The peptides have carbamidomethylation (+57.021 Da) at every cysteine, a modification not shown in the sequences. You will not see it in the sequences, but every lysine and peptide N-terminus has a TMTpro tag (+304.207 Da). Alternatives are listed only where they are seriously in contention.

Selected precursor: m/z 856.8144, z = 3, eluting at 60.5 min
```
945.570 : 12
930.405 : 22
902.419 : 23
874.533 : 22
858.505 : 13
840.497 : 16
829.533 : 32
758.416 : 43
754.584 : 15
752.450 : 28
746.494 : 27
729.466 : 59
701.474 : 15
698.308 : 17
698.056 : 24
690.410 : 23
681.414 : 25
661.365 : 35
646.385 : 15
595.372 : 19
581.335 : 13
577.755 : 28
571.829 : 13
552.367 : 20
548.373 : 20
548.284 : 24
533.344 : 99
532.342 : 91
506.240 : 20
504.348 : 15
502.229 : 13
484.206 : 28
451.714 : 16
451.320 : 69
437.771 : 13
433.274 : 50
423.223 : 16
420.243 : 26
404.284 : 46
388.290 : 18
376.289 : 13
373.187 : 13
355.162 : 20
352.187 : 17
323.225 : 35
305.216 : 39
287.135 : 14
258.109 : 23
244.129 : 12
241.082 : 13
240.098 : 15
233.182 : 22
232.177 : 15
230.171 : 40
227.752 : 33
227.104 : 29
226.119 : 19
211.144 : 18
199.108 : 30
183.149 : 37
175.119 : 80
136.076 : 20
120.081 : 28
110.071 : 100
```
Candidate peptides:
1) VQASLAANTFTITGHAETK (prob. 99%)
Modified residues: only the fixed ones
Chemical formula: C101[13C]14H188N26[15N]4O35
Theoretical neutral mass: 2567.4204 Da
Mass error: +0.4 ppm
Intensity explained: 31%
Cleavages seen: 9 of 18
Protein match: Transcription factor BTF3 (BTF3, P20290)
Taxon: Homo sapiens
Measured neutral mass: 2567.421 Da
Assigned peaks:
```
945.570 : 12 "b7"
930.405 : 22 "none"
902.419 : 23 "none"
874.533 : 22 "b6"
858.505 : 13 "none"
840.497 : 16 "none"
829.533 : 32 "none"
758.416 : 43 "none"
754.584 : 15 "none"
752.450 : 28 "y4"
746.494 : 27 "none"
729.466 : 59 "none"
701.474 : 15 "none"
698.308 : 17 "none"
698.056 : 24 "none"
690.410 : 23 "b4"
681.414 : 25 "y3"
661.365 : 35 "none"
646.385 : 15 "none"
595.372 : 19 "none"
581.335 : 13 "none"
577.755 : 28 "none"
571.829 : 13 "y8-18^2+"
552.367 : 20 "y2"
548.373 : 20 "none"
548.284 : 24 "none"
533.344 : 99 "none"
532.342 : 91 "b2"
506.240 : 20 "none"
504.348 : 15 "a2"
502.229 : 13 "none"
484.206 : 28 "none"
451.714 : 16 "none"
451.320 : 69 "y1"
437.771 : 13 "none"
433.274 : 50 "none"
423.223 : 16 "none"
420.243 : 26 "none"
404.284 : 46 "b1"
388.290 : 18 "none"
376.289 : 13 "a1"
373.187 : 13 "none"
355.162 : 20 "none"
352.187 : 17 "none"
323.225 : 35 "none"
305.216 : 39 "whole tag"
287.135 : 14 "int QAS"
258.109 : 23 "none"
244.129 : 12 "none"
241.082 : 13 "none"
240.098 : 15 "none"
233.182 : 22 "none"
232.177 : 15 "none"
230.171 : 40 "none"
227.752 : 33 "none"
227.104 : 29 "none"
226.119 : 19 "none"
211.144 : 18 "none"
199.108 : 30 "none"
183.149 : 37 "none"
175.119 : 80 "none"
136.076 : 20 "none"
120.081 : 28 "immonium F"
110.071 : 100 "immonium H"
```

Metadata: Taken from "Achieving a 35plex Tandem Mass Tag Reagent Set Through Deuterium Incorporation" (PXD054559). The sample is from Homo sapiens. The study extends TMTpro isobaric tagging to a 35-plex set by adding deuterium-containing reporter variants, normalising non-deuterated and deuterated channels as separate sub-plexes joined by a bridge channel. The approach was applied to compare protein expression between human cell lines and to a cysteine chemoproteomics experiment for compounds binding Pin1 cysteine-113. Sample conditions: material: cells. The proteins had been digested by trypsin. Spectra were acquired by HCD fragmentation.